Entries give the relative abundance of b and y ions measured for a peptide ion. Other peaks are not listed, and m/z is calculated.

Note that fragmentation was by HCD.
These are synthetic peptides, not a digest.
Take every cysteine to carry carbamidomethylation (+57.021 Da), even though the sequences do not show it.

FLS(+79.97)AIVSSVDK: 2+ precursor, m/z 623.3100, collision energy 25
(147.113) 5 [y1]
(261.160) 69 [b2]
(262.140) 10 [y2]
(361.208) 4 [y3]
(374.216) 1 [y7 2+]
(428.158) 20 [b3]
(448.240) 15 [y4]
(493.234) 2 [y9 2+]
(499.195) 8 [b4]
(535.272) 59 [y5]
(549.776) 15 [y10 2+]
(612.279) 31 [b5]
(634.341) 100 [y6]
(711.348) 11 [b6]
(747.425) 39 [y7]
(798.380) 3 [b7]
(818.462) 23 [y8]
(985.460) 89 [y9]
(1098.544) 4 [y10]
(1099.507) 3 [b10]

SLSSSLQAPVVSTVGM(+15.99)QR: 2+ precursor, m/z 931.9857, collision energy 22
(175.119) 2 [y1]
(201.123) 4 [b2]
(288.155) 4 [b3]
(462.219) 4 [b5]
(507.234) 11 [y4]
(575.304) 11 [b6]
(606.303) 2 [y5]
(703.362) 9 [b7]
(707.350) 4 [y6]
(774.399) 27 [b8]
(794.383) 24 [y7]
(893.451) 13 [y8]
(970.520) 2 [b10]
(1069.589) 4 [b11]
(1089.572) 100 [y10]
(1160.609) 36 [y11]

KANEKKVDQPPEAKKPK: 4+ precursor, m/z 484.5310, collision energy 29
(147.113) 17 [y1]
(200.139) 15 [b2]
(244.166) 26 [y2]
(286.164) 9 [b5 2+]
(286.200) 98 [y5 2+]
(347.861) 6 [b9 3+]
(350.211) 28 [b6 2+]
(372.261) 13 [y3]
(380.212) 11 [b10 3+]
(399.248) 13 [y7 2+]
(399.745) 22 [b7 2+]
(443.225) 17 [b4]
(447.774) 61 [y8 2+]
(457.259) 39 [b8 2+]
(498.300) 33 [y13 3+]
(500.355) 13 [y4]
(511.803) 15 [y9 2+]
(521.288) 57 [b9 2+]
(564.653) 19 [b15 3+]
(569.317) 28 [y10 2+]
(569.814) 24 [b10 2+]
(571.393) 19 [y5]
(579.328) 24 [y15 3+]
(597.004) 17 [b16 3+]
(603.007) 100 [y16 3+]
(618.851) 33 [y11 2+]
(682.862) 61 [b12 2+]
(700.435) 13 [y6]
(797.488) 22 [y7]
(798.483) 11 [b7]
(894.541) 9 [y8]
(913.510) 7 [b8]

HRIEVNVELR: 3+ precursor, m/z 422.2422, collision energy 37
(147.587) 18 [b2 2+]
(175.119) 60 [y1]
(204.129) 9 [b3 2+]
(268.651) 100 [b4 2+]
(288.203) 97 [y2]
(294.167) 43 [b2]
(318.185) 15 [b5 2+]
(375.206) 21 [b6 2+]
(407.251) 8 [b3]
(417.246) 48 [y3]
(424.741) 1 [b7 2+]
(516.314) 32 [y4]
(536.294) 89 [b4]
(564.330) 5 [y9 2+]
(630.357) 33 [y5]
(635.362) 19 [b5]
(729.425) 5 [y6]
(749.405) 27 [b6]
(848.474) 1 [b7]
(858.468) 2 [y7]
(971.552) 1 [y8]

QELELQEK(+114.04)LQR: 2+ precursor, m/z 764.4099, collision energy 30
(175.119) 21 [y1]
(258.108) 41 [b2]
(303.178) 23 [y2]
(371.193) 24 [b3]
(416.262) 25 [y3]
(458.254) 3 [y6 2+]
(500.235) 14 [b4]
(514.796) 10 [y7 2+]
(579.317) 5 [y8 2+]
(613.319) 8 [b5]
(635.859) 11 [y9 2+]
(658.399) 34 [y4]
(700.381) 3 [y10 2+]
(741.378) 3 [b6]
(787.442) 65 [y5]
(870.420) 2 [b7]
(915.501) 100 [y6]
(1028.585) 83 [y7]
(1112.558) 2 [b8]
(1157.627) 54 [y8]
(1270.711) 47 [y9]
(1399.754) 4 [y10]

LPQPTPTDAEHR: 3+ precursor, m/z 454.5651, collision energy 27
(156.593) 5 [y2 2+]
(175.119) 8 [y1]
(211.144) 12 [b2]
(256.632) 15 [y4 2+]
(312.178) 23 [y2]
(314.146) 11 [y5 2+]
(339.203) 10 [b3]
(413.196) 78 [y7 2+]
(441.220) 17 [y3]
(463.720) 15 [y8 2+]
(512.258) 100 [y4]
(537.303) 24 [b5]
(576.276) 5 [y10 2+]
(624.802) 10 [y11 2+]
(627.284) 41 [y5]
(728.332) 16 [y6]
(825.385) 52 [y7]
(850.430) 8 [b8]
(926.433) 4 [y8]
(1023.485) 16 [y9]